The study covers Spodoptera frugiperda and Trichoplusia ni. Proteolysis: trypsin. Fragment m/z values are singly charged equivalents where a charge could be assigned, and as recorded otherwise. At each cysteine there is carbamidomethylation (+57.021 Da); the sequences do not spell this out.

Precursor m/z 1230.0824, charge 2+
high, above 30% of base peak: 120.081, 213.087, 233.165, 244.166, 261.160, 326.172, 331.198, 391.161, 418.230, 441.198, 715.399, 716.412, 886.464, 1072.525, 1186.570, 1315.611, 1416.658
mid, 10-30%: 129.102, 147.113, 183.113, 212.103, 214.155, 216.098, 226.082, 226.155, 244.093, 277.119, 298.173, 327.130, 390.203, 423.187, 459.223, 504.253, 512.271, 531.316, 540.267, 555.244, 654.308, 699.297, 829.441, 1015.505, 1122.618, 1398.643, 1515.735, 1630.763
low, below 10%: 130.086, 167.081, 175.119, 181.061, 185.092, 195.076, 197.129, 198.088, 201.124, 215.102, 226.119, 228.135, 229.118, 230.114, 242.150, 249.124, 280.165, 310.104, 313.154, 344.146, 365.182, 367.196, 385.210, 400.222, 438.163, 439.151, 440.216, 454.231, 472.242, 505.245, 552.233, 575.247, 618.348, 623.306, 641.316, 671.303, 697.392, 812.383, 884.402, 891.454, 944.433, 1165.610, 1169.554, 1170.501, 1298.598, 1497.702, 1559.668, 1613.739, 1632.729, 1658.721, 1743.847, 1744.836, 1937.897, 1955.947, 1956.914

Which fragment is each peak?
imm. F	120.081
y1-H2O	129.102
y1-NH3	130.086
y1	147.113
int PS-H2O	167.081
int VT-H2O	183.113
int PS	185.092
int VT	201.124
int NP	212.103
int PD	213.087
int DV	215.102
int EN-CO	216.098
int EN-H2O	226.082
y2-H2O	226.155
int DL	229.118
a2	233.165
int EN	244.093
y2	244.166
int FE-CO	249.124
b2	261.160
int FE	277.119
int PDL	326.172
int NPD	327.130
y3	331.198
int DLD	344.146
int PSLS	385.210
b3	390.203
int FEN	391.161
y4-H2O	400.222
y4	418.230
int NPDL	440.216
int PDLD	441.198
int PSLSS	472.242
y5	531.316
int PDLDV	540.267
y6	618.348
int PDLDVT	641.316
y7-H2O	697.392
b6-NH3	699.297
y7	715.399
b7-NH3	812.383
y8	829.441
y9	886.464
b8	944.433
y10	1015.505
y11	1072.525
y12-NH3	1169.554
y12	1186.570
y13-NH3	1298.598
y13	1315.611
y14-H2O	1398.643
y14	1416.658
y15	1515.735
y16-NH3	1613.739
y16	1630.763
y17	1743.847
y17 iso1	1744.836
y19-H2O	1937.897

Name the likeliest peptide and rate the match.
IFENPDLDVTENGEGNPSLSSPK (confidence 99%)

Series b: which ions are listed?
b2, b3 and b8.

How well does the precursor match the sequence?
Calc. m/z 1230.0823, error +0.1 ppm.